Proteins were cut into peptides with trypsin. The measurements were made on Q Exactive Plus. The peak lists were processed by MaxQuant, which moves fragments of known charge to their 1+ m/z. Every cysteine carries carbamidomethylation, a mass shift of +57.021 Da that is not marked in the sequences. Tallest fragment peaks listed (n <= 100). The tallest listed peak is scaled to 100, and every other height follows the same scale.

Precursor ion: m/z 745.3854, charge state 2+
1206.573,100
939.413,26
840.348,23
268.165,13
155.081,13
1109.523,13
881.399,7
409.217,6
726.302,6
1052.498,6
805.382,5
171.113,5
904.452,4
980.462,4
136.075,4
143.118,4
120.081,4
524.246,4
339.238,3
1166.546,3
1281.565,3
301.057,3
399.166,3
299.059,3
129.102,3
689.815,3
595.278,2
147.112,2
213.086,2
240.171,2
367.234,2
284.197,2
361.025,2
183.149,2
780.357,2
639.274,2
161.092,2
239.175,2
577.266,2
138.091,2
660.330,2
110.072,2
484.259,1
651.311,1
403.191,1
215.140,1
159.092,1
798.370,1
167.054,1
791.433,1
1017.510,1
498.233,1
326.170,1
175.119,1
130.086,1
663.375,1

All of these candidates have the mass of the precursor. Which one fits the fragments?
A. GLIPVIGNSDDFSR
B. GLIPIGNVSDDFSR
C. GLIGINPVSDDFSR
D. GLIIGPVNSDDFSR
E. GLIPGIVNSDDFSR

The answer is GLIPGIVNSDDFSR, option E. Matched fragment ions of the b and y series: 11 for A, 11 for B, 9 for C, 11 for D and 13 for E.

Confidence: 0.99
Annotated peaks:
120.081,immonium F
143.118,a2
155.081,PG internal
171.113,b2
175.119,y1
268.165,IPG internal
284.197,b3
367.234,PGIV internal
409.217,y3
524.246,y4
595.278,y11-NH3++
639.274,y5
660.330,y12++
726.302,y6
840.348,y7
939.413,y8
1052.498,y9
1109.523,y10
1206.573,y11